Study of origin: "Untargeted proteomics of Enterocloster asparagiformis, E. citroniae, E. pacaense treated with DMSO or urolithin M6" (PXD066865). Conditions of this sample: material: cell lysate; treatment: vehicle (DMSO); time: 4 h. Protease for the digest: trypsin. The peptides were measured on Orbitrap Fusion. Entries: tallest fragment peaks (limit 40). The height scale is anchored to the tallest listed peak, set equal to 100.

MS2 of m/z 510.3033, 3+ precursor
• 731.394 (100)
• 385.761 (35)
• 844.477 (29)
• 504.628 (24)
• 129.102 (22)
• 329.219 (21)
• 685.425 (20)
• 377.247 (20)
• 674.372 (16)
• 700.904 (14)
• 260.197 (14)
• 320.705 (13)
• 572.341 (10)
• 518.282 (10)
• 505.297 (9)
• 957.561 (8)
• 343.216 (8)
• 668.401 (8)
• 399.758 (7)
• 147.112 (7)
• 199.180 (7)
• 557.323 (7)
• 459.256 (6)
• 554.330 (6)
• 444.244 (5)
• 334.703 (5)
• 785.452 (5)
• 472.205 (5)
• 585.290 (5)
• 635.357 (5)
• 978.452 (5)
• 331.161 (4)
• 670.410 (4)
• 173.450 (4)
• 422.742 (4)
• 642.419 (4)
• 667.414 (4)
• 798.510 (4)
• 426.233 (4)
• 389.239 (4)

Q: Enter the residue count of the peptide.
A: It contains 14 residues.

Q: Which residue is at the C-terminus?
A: The residue is lysine (K).

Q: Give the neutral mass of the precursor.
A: M = (m/z − 1.00728) × 3 = 1527.888 Da.

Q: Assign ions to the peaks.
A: 129.102 is y1-18 | 147.112 is y1 | 260.197 is y2 | 331.161 is b3 | 334.703 is b6-17^2 | 343.216 is b6^2 | 389.239 is y3 | 399.758 is b7^2 | 422.742 is y8^2 | 444.244 is int. SDKL | 459.256 is b4 | 504.628 is p-17^3 | 518.282 is y4 | 554.330 is b5-18 | 572.341 is b5 | 635.357 is b12^2 | 667.414 is b6-18 | 668.401 is b6-17 | 674.372 is y6 | 685.425 is b6 | 700.904 is y13^2 | 731.394 is y7 | 798.510 is b7 | 844.477 is y8 | 957.561 is y9

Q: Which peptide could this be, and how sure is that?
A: KSDKLLIGGVEELK, 0.99

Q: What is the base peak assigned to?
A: The peak at m/z 731.394 is y7: the last 7 residues (GGVEELK), charge 1+.